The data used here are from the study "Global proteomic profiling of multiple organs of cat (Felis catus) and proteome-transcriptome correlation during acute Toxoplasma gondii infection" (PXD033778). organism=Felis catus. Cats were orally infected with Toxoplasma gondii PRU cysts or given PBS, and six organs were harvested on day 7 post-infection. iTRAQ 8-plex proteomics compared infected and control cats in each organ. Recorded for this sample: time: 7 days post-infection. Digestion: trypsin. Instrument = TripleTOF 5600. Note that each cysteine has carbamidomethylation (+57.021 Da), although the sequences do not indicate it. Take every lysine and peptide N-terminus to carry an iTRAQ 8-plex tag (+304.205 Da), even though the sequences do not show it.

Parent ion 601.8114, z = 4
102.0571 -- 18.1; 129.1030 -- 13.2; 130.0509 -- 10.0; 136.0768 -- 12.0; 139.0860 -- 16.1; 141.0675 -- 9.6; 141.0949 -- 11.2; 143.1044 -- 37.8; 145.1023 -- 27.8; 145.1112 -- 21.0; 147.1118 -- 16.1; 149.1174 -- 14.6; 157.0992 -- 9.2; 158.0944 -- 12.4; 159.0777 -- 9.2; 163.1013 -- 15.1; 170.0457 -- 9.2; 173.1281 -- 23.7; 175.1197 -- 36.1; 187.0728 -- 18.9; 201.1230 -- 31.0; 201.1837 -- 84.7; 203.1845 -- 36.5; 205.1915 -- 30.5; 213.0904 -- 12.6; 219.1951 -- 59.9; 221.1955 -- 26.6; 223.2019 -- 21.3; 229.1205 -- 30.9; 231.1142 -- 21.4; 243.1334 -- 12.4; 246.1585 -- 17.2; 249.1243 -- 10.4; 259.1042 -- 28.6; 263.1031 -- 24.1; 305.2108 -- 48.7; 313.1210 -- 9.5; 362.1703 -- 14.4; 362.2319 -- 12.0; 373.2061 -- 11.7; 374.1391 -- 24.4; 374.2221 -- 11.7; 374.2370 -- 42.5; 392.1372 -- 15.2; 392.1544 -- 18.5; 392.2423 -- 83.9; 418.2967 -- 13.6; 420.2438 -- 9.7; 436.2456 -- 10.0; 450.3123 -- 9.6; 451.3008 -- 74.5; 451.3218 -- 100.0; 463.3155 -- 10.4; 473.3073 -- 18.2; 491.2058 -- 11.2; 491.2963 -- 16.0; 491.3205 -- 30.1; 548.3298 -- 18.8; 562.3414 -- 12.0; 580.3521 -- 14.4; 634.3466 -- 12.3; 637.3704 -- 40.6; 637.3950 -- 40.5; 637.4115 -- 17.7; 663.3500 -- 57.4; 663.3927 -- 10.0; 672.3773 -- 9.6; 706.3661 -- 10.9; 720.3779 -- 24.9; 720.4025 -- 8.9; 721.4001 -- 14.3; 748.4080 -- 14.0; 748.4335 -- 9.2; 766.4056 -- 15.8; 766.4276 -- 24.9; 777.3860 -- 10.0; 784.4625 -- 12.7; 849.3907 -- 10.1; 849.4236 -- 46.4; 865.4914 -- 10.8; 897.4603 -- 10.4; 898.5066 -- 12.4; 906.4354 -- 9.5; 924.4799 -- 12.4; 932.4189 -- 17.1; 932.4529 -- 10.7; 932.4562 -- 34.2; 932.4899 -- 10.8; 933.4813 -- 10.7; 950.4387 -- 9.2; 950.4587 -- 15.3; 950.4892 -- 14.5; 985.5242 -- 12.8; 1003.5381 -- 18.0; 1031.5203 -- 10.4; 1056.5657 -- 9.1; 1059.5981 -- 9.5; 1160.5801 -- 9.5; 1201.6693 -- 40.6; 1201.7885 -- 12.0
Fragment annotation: 451.32 = y1 | 580.35 = y2 | 637.37 = y3 | 766.43 = y4 | 865.49 = y5 | 392.24 = b1 | 491.32 = b2 | 548.33 = b3 | 663.35 = b4 | 720.38 = b5 | 849.42 = b6 | 950.46 = b7 | 562.34 = y2-H2O | 748.41 = y4-H2O | 473.31 = b2-H2O | 932.46 = b7-H2O | 1031.52 = b8-H2O | 1160.58 = b9-H2O | 463.32 = a2 | 362.17 = FDV internal | 305.21 = intact tag
Putative peptide: SVGDGETVEFDVVEGEK (confident, 99%)
Modifications: only the fixed ones; Theoretical neutral mass: 2403.2267 Da; Precursor error: -4.2 ppm; Intensity explained: 30%; Bond coverage: 12 of 16; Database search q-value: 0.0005